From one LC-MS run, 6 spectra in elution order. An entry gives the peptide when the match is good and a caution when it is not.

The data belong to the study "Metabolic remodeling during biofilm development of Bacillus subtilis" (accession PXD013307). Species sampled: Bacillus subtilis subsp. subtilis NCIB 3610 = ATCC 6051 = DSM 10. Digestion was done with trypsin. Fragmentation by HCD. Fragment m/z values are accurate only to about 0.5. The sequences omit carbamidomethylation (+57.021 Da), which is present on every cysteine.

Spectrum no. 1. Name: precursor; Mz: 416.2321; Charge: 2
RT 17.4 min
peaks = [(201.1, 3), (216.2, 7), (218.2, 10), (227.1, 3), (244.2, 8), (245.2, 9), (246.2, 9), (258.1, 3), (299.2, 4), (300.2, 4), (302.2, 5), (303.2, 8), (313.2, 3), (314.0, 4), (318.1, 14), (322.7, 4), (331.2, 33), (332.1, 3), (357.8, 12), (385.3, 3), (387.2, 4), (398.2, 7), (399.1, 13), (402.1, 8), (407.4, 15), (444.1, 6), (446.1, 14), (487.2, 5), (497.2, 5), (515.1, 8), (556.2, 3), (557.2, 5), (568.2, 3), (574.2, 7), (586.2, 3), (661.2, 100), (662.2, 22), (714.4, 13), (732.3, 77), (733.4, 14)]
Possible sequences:
1. VASQDLAK, probability 98%
Precursor mass error: -0.2 ppm
Matched intensity: 67%
Bonds covered: 6 of 7
Protein match: Flotillin-like protein FloT (floT, O32076)
Peak identities:
201.1  y2-NH3
218.2  y2
258.1  b3
313.2  y3-H2O
331.2  y3
357.8  y7-H2O^2+
407.4  precursor-H2O^2+
446.1  y4
556.2  y5-H2O
557.2  y5-NH3
574.2  y5
586.2  a6
661.2  y6
662.2  y6 iso1
732.3  y7
733.4  y7 iso1

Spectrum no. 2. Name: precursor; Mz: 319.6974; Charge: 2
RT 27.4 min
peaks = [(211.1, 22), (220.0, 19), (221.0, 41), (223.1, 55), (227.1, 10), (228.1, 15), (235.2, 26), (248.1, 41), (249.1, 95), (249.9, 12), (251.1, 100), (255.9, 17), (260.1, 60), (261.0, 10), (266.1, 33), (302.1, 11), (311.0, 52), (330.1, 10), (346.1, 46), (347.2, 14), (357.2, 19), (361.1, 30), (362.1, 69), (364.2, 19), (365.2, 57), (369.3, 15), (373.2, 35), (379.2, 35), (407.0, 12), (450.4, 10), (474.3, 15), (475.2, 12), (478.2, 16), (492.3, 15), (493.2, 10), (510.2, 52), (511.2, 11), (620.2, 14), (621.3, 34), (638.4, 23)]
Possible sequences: not identified

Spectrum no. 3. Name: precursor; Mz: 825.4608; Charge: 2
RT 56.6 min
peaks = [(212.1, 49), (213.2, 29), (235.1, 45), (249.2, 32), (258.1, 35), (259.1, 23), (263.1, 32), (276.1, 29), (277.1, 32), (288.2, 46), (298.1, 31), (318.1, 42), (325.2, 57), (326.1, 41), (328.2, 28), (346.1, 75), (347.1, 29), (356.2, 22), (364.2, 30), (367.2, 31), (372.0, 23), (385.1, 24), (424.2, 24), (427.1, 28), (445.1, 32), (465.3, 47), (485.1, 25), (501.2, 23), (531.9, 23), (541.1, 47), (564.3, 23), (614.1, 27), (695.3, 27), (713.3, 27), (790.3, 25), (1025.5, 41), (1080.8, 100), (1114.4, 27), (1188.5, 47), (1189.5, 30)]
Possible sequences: unknown

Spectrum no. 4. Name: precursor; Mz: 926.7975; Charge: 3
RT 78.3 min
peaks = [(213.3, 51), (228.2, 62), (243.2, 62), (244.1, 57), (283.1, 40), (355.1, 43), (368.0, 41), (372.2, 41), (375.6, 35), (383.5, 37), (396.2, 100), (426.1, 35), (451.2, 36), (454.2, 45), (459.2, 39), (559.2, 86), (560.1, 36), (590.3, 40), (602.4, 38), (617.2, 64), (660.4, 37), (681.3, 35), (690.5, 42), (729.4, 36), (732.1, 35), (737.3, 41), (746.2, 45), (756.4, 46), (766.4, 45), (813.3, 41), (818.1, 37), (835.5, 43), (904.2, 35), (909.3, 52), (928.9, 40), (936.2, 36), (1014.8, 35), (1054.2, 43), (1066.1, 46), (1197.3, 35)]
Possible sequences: no reliable match

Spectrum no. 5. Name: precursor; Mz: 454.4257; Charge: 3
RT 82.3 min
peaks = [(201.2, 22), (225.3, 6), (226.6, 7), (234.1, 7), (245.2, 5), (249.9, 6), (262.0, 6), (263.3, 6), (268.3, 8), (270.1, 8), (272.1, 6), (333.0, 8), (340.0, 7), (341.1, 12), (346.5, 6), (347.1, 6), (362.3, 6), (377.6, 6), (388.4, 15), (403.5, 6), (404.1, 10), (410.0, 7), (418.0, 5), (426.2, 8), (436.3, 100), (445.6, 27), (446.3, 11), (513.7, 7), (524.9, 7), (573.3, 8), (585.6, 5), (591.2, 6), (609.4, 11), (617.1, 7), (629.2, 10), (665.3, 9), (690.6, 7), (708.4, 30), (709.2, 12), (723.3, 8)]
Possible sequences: unidentified

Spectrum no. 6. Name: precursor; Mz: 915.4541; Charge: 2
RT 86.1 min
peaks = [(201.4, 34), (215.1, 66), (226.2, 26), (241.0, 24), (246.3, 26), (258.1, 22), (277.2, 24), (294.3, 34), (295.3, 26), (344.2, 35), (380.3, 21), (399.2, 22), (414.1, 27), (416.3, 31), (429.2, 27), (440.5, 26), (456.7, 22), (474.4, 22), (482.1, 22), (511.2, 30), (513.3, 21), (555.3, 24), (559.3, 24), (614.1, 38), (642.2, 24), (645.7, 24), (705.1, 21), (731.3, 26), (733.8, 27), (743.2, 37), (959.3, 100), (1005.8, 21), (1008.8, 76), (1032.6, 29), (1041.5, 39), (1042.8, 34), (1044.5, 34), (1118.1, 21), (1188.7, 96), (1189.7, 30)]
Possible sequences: not identified